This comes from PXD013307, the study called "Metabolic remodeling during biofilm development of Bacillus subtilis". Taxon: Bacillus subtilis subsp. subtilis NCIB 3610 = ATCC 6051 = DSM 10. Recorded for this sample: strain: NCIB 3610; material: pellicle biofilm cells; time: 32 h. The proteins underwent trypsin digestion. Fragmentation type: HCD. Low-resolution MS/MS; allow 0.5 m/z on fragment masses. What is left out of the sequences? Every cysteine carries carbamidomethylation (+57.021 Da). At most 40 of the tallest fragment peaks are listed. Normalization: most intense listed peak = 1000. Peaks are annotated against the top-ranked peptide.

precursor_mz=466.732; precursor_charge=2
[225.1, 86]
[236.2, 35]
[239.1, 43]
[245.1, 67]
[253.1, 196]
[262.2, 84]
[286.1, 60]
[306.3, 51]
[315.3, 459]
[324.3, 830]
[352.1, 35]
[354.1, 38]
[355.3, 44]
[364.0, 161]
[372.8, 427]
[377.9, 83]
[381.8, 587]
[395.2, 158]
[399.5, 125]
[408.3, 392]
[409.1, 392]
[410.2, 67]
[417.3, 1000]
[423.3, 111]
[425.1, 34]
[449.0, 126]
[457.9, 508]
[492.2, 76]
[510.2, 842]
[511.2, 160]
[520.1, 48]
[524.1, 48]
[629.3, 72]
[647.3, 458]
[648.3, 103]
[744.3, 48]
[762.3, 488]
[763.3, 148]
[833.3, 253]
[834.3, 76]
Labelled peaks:
245.1 y(2)-17
262.2 y(2)
286.1 b(3)
324.3 y(5)^2
381.8 y(6)^2
409.1 y(3)
410.2 y(3) 13C
417.3 y(7)^2
457.9 precursor-18^2
492.2 y(4)-18
510.2 y(4)
511.2 y(4) 13C
524.1 b(5)
629.3 y(5)-18
647.3 y(5)
648.3 y(5) 13C
744.3 y(6)-18
762.3 y(6)
763.3 y(6) 13C
833.3 y(7)
834.3 y(7) 13C
Match: VADHTFSR
Match probability: 99%
Mods: none; Elemental formula: C40H61N13O13; Explained intensity: 71%; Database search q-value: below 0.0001; Protein match: 3-dehydroquinate synthase (aroB, P31102); Protein positions: 339-346; Protein's organism: Bacillus subtilis; Precursor neutral mass: 931.449 Da